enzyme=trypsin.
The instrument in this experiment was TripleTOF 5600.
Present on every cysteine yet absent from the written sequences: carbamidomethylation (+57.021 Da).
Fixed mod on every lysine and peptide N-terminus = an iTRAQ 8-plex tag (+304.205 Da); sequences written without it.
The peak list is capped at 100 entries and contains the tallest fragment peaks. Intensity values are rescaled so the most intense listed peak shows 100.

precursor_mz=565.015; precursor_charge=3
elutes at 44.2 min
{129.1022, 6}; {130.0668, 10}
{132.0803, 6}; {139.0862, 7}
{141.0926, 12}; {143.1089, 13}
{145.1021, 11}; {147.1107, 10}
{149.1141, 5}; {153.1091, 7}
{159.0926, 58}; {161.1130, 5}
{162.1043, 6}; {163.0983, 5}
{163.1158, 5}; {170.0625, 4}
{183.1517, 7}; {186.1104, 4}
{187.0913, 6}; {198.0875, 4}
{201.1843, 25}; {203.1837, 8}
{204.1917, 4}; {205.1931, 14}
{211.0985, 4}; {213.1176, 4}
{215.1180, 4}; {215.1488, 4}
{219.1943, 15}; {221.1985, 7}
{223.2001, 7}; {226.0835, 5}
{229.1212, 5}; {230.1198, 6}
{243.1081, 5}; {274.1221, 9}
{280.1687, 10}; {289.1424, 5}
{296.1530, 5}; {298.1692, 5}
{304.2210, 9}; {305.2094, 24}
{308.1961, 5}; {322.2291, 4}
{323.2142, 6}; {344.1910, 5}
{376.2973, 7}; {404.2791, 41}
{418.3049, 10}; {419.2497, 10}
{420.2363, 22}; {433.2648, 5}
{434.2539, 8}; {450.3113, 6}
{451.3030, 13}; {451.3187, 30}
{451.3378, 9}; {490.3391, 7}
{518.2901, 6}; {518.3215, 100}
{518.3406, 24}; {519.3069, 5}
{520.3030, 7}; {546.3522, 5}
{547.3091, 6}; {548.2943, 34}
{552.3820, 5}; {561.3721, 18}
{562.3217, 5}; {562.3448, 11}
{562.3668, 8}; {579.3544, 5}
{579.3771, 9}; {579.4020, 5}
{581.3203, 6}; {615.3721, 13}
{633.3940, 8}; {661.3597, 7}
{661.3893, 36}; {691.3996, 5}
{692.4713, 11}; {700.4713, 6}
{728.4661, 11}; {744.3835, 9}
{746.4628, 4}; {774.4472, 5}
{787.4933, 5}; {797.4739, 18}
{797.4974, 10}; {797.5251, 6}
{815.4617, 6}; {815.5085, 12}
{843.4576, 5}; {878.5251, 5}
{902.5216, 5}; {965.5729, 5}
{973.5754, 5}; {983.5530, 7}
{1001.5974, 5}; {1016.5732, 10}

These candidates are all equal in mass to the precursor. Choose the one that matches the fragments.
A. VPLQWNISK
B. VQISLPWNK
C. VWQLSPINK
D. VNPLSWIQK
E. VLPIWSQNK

Option D: VNPLSWIQK. A count of matched b and y ions gives 2 for A, 2 for B, 2 for C, 10 for D and 2 for E.

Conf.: 99%
Assigned peaks:
m/z 159.0926: imm. W
m/z 404.2791: b1
m/z 451.3187: y1
m/z 518.3215: b2
m/z 562.3448: y2-NH3
m/z 579.3544: y7-H2O^2+
m/z 579.3771: y2
m/z 615.3721: b3
m/z 692.4713: y3
m/z 700.4713: a4
m/z 728.4661: b4
m/z 787.4933: a5
m/z 797.4739: b5-H2O
m/z 815.5085: b5
m/z 878.5251: y4
m/z 965.5729: y5
m/z 983.5530: b6-H2O